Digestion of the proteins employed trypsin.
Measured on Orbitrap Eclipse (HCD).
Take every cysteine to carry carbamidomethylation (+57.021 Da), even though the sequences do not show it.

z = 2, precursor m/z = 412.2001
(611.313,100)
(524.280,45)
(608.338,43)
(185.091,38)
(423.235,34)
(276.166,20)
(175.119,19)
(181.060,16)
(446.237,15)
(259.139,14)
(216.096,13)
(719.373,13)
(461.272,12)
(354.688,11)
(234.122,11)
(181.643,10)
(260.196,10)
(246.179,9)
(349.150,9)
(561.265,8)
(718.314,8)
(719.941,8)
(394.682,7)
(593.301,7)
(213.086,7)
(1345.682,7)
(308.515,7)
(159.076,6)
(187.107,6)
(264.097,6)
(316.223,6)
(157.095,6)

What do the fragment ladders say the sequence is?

Precursor at m/z 412.2001 and 2+, hence neutral mass 822.386 Da.

Beginning at water plus a proton (19.018), read the y ions from the C-terminus:
y1 175.119: +156.101 = R
y2 276.166: +101.047 = T
y3 423.235: +147.069 = F
y4 524.280: +101.045 = T
y5 611.313: +87.033 = S
Subtract the last y ion from the whole peptide (MH+): 212.08 = a gap, perhaps D + P

These steps get as far as [gap 212.08]STFTR, leaving the gaps open.

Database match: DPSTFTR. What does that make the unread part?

212.08: DP, 212.080 by calculation
The peptide's calculated mass is 822.387 Da.

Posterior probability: 99%
Peak labels: {"y5": 611.31, "y4": 524.28, "a2": 185.09, "y3": 423.24, "y2": 276.17, "y1": 175.12, "y2-NH3": 259.14, "y6++": 354.69, "y5-H2O": 593.30, "b2": 213.09}